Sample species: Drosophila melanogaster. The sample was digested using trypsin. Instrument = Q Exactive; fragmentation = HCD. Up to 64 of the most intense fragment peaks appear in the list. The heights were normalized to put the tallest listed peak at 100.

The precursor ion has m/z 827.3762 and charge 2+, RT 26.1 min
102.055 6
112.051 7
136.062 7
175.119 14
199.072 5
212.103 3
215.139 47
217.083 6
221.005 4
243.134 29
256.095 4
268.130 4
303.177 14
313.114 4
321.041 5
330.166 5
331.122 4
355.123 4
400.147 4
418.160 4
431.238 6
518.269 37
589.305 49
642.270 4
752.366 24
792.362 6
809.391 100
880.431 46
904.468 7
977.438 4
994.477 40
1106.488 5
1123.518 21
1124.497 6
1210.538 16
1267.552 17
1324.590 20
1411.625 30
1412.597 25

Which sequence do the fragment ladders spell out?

Precursor: m/z 827.3762; charge: 2+; neutral mass: 1652.738 Da.

For the y series, read from the C-terminus and start from water plus a proton (19.018):
y1 175.119: +156.101 = R
y2 303.177: +128.058 = Q
y3 431.238: +128.061 = Q
y4 518.269: +87.031 = S
y5 589.305: +71.036 = A
y6 752.366: +163.061 = Y
y7 809.391: +57.025 = G
y8 880.431: +71.040 = A
y9 994.477: +114.046 = N
y10 1123.518: +129.041 = E
y11 1210.538: +87.020 = S
y12 1267.552: +57.014 = G
y13 1324.590: +57.038 = G
y14 1411.625: +87.035 = S
Difference between MH+ and the last y ion: 242.12 = a mass that would fit E + L/I, or K + N, or N + Q

b ions in order from the N-terminus, measured from a proton (1.007):
b2 243.134: +242.127 = a mass that would fit E + L/I, or K + N
b3 330.166: +87.032 = S

Partial sequence: {242.127}SGGSENAGYASQQR.

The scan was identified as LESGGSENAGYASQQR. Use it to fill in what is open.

Gap 242.127 -> LE (242.127)
Its calculated mass is 1652.739 Da, and the precursor gives 1652.738.

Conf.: very high
Fragment matches:
102.055 → E immonium
175.119 → y(1)
199.072 → int(ES-H2O)
215.139 → a(2)
217.083 → int(ES)
243.134 → b(2)
303.177 → y(2)
330.166 → b(3)
431.238 → y(3)
518.269 → y(4)
589.305 → y(5)
642.270 → b(7)-H2O
752.366 → y(6)
792.362 → y(7)-NH3
809.391 → y(7)
880.431 → y(8)
977.438 → y(9)-NH3
994.477 → y(9)
1106.488 → y(10)-NH3
1123.518 → y(10)
1210.538 → y(11)
1267.552 → y(12)
1324.590 → y(13)
1411.625 → y(14)